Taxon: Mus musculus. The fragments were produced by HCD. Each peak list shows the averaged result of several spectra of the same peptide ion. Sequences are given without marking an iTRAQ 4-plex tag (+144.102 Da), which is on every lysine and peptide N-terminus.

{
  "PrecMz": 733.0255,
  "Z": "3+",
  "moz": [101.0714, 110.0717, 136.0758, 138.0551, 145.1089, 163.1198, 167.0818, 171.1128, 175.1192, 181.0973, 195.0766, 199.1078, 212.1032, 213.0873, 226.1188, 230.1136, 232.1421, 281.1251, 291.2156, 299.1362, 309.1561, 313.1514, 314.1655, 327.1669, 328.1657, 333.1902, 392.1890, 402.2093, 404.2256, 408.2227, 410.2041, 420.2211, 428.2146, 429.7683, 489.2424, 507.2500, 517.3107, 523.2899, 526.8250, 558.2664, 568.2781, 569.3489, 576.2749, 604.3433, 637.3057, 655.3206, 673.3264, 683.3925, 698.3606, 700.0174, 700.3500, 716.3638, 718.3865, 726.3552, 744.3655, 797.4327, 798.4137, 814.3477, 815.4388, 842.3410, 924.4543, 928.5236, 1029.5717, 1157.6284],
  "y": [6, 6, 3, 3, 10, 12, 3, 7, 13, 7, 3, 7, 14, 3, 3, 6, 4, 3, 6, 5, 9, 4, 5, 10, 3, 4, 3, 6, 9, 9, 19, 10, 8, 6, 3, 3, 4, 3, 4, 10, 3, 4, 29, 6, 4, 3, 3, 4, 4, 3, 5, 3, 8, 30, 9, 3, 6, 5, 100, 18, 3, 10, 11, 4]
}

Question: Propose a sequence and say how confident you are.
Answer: STSSS(ph)PAPTQTLPNSITQR [good]

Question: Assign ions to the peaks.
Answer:
Imm-Q	101.0714
tag ion	145.1089
int. PT-28	171.1128
y1	175.1192
int. PT-18	181.0973
int. PT	199.1078
int. PN	212.1032
int. TQ	230.1136
b1	232.1421
int. PNS-18	281.1251
int. PNS	299.1362
int. PTQ-18	309.1561
int. PTQ	327.1669
int. PTQ isotope	328.1657
b2	333.1902
b3-18	402.2093
y3	404.2256
y7^2	408.2227
b3	420.2211
int. PTQT	428.2146
b4-18	489.2424
b4	507.2500
y4	517.3107
b5-98	576.2749
y5	604.3433
b6-98	673.3264
y6	718.3865
b7-98	744.3655
y7-18	797.4327
y7-17	798.4137
a7	814.3477
y7	815.4388
b7	842.3410
y8	928.5236
y9	1029.5717
y10	1157.6284